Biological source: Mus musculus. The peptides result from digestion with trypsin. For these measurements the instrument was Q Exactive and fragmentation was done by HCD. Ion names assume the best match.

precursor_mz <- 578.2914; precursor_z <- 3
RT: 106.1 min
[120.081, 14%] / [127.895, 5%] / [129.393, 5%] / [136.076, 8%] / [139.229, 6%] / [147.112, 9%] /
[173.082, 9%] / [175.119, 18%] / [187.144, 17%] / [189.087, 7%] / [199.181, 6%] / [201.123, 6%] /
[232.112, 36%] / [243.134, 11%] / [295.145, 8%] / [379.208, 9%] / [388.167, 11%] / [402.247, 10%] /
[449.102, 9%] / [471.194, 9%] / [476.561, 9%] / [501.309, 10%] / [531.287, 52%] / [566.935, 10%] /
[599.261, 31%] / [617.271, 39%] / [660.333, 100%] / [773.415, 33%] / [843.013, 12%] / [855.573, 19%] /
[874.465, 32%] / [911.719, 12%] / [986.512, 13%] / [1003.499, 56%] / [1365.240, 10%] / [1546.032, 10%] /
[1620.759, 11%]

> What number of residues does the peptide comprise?
The peptide has 14 residues.

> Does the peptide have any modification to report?
Reportable modification: yes; carbamidomethylation on C1.

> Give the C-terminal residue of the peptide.
Arginine, i.e. R.

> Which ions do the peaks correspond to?
175.119,y1 +R
402.247,y3 +NI
531.287,y4 +E
660.333,y5 +E
773.415,y6 +I
874.465,y7 +T
1003.499,y8 +E
388.167,b3 +C[Carbamidomethyl]VQ
617.271,b5 +QT
599.261,b5-H2O
232.112,a2
243.134,int(IE)

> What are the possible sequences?
C[Carbamidomethyl]VQQTIETIEENIR (99%)